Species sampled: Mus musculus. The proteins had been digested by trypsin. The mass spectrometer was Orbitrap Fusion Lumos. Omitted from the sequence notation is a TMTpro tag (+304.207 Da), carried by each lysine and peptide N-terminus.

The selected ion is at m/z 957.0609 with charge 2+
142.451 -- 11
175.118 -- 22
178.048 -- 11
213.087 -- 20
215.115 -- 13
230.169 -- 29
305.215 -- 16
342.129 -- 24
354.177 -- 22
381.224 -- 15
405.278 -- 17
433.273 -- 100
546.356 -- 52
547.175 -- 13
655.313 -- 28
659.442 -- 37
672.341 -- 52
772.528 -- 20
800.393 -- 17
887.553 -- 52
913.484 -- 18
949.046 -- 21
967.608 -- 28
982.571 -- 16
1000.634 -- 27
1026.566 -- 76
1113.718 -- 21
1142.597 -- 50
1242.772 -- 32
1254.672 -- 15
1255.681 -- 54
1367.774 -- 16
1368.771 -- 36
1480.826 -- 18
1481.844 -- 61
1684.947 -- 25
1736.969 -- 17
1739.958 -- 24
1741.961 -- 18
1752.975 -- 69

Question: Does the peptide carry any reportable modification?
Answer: No, there is none to report.

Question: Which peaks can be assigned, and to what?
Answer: 175.118 y1+ +R, 672.341 y6+, 800.393 y7+ +Q, 913.484 y8+ +L, 1026.566 y9+ +I, 1254.672 y11+ +LD, 1367.774 y12+ +L, 433.273 b1+ +Q, 546.356 b2+ +L, 659.442 b3+ +L, 772.528 b4+ +L, 887.553 b5+ +D, 1000.634 b6+ +I, 1113.718 b7+ +L, 215.115 y2-NH3+, 655.313 y6-NH3+, 405.278 a1+, 354.177 internal-QPQ, 305.215 whole tag

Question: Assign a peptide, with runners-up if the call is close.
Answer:
1. QLLLDILQPQQSGR (0.99)

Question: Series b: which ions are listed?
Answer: b1, b2, b3, b4, b5, b6 and b7.

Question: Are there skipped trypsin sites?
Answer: It has none.